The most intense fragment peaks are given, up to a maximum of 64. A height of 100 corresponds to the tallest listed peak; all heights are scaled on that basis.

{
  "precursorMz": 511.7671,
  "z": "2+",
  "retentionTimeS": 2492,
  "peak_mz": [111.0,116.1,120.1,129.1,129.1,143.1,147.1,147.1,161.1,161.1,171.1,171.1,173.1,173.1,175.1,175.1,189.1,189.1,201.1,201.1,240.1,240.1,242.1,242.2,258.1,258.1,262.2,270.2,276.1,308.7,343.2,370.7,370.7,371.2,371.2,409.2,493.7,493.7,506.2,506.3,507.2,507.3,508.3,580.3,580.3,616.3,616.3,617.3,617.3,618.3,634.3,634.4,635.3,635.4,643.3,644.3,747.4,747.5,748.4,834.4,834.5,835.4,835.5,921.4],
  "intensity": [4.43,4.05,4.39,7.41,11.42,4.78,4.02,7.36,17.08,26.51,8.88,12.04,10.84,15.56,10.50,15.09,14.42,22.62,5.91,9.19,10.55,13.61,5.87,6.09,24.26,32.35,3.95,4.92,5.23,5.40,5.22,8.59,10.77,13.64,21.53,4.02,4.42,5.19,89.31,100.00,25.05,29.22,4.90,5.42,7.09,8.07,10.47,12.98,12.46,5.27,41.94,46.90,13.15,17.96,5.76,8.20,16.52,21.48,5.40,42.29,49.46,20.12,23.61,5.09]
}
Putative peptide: TSSIQPSFR, 0.99
Molecular formula: C44H71N13O15; Calculated mass: 1021.5193 Da; Mass error: +0.4 ppm; Intensity explained: 45%; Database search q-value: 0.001; Protein: Transmembrane channel-like protein 5 (TMC5, Q6UXY8); Protein positions: 268-276; Residues whose order the peaks leave open: S7-F8
Peak annotations: Imm-F = 120.1; a2 = 161.1; b2-H2O = 171.1; y1 = 175.1; b2 = 189.1; b3-H2O = 258.1; b3 = 276.1; y5-H2O^2+ = 308.7; b4-H2O = 371.2; y3 = 409.2; y4 = 506.3; y4 iso1 = 507.2; y5-H2O = 616.3; y5-NH3 = 617.3; y5 = 634.4; y5 iso1 = 635.3; y6 = 747.5; y6 iso1 = 748.4; y7 = 834.5; y7 iso1 = 835.4; y8 = 921.4

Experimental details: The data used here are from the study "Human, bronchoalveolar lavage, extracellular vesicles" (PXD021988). Source organism: Homo sapiens. Case-control proteomics study of bronchoalveolar lavage from patients suspected of lung cancer, asking whether extracellular vesicle proteomes separate lung cancer from non-cancer cases. BAL was fractionated into depleted BAL, large and small extracellular vesicles; this deposit holds large extracellular vesicle runs from one control and one cancer patient. Conditions of this sample: material: bronchoalveolar lavage fluid; extract: large extracellular vesicles; clinical group: lung cancer. The protease used was trypsin. The instrument used was Orbitrap Fusion Lumos. Fragment tolerance: 0.5 m/z.